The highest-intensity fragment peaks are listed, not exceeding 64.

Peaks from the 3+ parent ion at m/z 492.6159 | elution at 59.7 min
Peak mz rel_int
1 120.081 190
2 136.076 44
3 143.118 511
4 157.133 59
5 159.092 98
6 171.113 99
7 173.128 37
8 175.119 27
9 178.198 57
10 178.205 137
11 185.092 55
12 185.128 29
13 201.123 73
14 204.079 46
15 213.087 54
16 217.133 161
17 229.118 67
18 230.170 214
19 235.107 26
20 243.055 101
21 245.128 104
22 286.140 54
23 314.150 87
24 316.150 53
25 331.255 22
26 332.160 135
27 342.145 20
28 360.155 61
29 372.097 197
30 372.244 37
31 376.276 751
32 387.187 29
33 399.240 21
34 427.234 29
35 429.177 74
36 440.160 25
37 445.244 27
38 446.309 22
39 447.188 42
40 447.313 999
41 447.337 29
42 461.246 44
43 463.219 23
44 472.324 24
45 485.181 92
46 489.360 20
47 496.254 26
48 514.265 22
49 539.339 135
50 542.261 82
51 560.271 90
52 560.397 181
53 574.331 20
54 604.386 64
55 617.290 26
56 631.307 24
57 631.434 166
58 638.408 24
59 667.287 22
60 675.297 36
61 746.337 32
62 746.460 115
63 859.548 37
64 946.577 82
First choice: GIDPFSLDALAK(+229.16) (confidence 99%)
Chemical formula: C65[13C]4H111N14[15N]O20
Matched intensity: 74%
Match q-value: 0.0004
Protein: T-complex protein 1 subunit zeta (Cct6a, P80317)
Residues: 296-307
Taxon: Mus musculus
Measured neutral mass: 1474.826 Da
Annotation: {"120.081": "imm F", "143.118": "a2", "157.133": "int(AL-CO)", "171.113": "b2", "173.128": "int(SL-CO)", "185.092": "int(DP-CO)", "185.128": "int(AL)", "201.123": "int(SL)", "213.087": "int(DP)", "217.133": "int(PF-CO)", "229.118": "int(ID)", "230.170": "intact tag", "235.107": "int(FS)", "245.128": "int(PF)", "286.140": "b3", "314.150": "int(PFS-H2O)", "316.150": "int(SLD)", "332.160": "int(PFS)", "360.155": "int(DPF)", "376.276": "y1", "387.187": "int(SLDA)", "445.244": "int(PFSL)", "447.188": "int(DPFS)", "447.313": "y2", "463.219": "int(FSLD)", "560.271": "int(PFSLD)", "560.397": "y3", "617.290": "b6", "631.307": "int(PFSLDA)", "631.434": "y4", "746.460": "y5", "859.548": "y6", "946.577": "y7"}

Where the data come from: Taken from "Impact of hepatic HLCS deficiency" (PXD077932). The analysed material came from Mus musculus. Recorded for this sample: run type: fraction series; material: liver; genotype: Hlcs floxed; time: 24 h fasted; tmt mix: eGFP-injected control and iCre-injected Hlcs liver knockout; fraction: 2. Proteins were cut into peptides with trypsin. MS/MS on Orbitrap Fusion Lumos, fragmentation by HCD.